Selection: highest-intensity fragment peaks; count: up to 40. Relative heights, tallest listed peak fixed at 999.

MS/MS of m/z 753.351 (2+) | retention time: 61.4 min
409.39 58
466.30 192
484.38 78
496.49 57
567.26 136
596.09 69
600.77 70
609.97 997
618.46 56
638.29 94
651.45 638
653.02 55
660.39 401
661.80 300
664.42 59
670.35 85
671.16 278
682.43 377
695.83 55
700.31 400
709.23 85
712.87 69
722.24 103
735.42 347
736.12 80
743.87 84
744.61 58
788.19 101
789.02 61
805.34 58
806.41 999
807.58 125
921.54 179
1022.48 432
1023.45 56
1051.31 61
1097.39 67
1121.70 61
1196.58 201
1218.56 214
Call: ADTPVTDPHYVGSF
Chance of being right: 99%
Formula: C68H96N16O23 | Observed mass: 1504.687 Da
Marked peaks: 409.39 [y4+], 466.30 [b5-H2O+], 484.38 [b5+], 567.26 [b6-H2O+], 600.77 [y11-H2O++], 609.97 [y11++], 651.45 [y12-H2O++], 660.39 [y12++], 671.16 [b13++], 700.31 [b7+], 709.23 [y6+], 744.61 [parent-H2O++], 806.41 [y7+], 807.58 [y7+ isotope], 921.54 [y8+], 1022.48 [y9+], 1023.45 [y9+ isotope], 1097.39 [b10+], 1121.70 [y10+], 1196.58 [b11+], 1218.56 [y11+]

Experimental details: Sample conditions: material: root nodule bacteroids. Proteolysis: trypsin. Note that the data were acquired on LTQ Orbitrap with CID fragmentation. The fragment scans are low resolution (about ±0.5 m/z).